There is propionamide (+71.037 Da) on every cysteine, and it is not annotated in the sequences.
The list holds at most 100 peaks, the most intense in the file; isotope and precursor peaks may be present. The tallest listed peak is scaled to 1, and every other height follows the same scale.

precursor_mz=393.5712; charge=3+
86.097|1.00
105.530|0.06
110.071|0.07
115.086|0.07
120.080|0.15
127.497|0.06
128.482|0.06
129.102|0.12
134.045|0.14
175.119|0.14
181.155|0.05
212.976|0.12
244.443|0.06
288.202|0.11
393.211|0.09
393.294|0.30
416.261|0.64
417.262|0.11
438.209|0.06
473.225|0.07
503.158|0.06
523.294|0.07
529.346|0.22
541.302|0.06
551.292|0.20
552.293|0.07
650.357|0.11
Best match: AATHGLVLGALR, probability 99%
Modified residues: none; Precursor mass error: -1.2 ppm; Protein: RUS family member 1 (RUSF1, G3N1G1); Residues: 375-386
What each peak is: 86.097 imm. L/I, 110.071 imm. H, 115.086 a2+, 175.119 y1+, 288.202 y2+, 416.261 y4+, 417.262 y4+ isotope, 438.209 b5+, 523.294 a6+, 529.346 y5+, 551.292 b6+, 552.293 b6+ isotope, 650.357 b7+

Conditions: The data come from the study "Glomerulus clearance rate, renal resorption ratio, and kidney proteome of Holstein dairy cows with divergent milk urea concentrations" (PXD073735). Species sampled: Bos taurus. Experimental condition: strain: German Holstein; material: kidney cortex and medulla; medium: total mixed ration, 15% crude protein. Enzyme used for proteolysis: trypsin. Which instrument? Q Exactive HF.